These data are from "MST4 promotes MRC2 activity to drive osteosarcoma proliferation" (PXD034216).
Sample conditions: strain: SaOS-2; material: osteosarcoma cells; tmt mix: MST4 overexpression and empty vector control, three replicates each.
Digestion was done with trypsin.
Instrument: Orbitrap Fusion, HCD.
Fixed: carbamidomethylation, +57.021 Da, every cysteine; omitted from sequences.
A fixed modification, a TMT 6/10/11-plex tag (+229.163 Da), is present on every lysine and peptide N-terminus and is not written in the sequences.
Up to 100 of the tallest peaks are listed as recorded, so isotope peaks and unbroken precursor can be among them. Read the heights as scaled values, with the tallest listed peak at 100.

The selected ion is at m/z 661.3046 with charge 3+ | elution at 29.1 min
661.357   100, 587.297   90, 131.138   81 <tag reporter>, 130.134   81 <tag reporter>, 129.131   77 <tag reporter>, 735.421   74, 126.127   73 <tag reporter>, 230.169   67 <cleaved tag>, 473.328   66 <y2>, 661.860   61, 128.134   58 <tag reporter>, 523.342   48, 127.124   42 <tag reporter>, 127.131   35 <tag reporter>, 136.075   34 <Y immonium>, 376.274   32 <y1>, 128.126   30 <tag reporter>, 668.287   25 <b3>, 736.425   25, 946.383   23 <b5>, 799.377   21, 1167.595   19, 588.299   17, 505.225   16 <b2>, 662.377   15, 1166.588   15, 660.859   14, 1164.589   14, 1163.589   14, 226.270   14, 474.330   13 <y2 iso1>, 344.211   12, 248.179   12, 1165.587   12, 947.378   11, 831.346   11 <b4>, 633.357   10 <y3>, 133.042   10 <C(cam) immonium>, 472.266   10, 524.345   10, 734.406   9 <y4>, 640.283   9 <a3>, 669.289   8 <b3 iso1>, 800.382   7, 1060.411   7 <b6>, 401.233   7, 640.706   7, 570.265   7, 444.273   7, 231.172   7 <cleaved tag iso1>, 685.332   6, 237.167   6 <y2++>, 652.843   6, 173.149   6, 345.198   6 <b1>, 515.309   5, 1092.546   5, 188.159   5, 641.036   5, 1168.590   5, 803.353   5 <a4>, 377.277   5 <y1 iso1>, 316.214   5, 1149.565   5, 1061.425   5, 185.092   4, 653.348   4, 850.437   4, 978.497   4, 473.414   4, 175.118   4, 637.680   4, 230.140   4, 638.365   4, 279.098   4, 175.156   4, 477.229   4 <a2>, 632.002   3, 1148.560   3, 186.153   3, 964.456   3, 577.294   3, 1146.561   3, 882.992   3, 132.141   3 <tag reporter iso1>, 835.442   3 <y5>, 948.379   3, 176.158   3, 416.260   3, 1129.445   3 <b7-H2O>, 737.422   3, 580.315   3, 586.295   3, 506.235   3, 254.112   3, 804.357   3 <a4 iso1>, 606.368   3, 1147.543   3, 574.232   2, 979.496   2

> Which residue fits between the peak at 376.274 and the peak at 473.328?
The spacing of 97.054 matches proline (P), whose residue mass is 97.053.

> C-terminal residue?
It is lysine (K).

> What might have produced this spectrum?
DCYYDNSTTCPK
Certainty: very high, 99%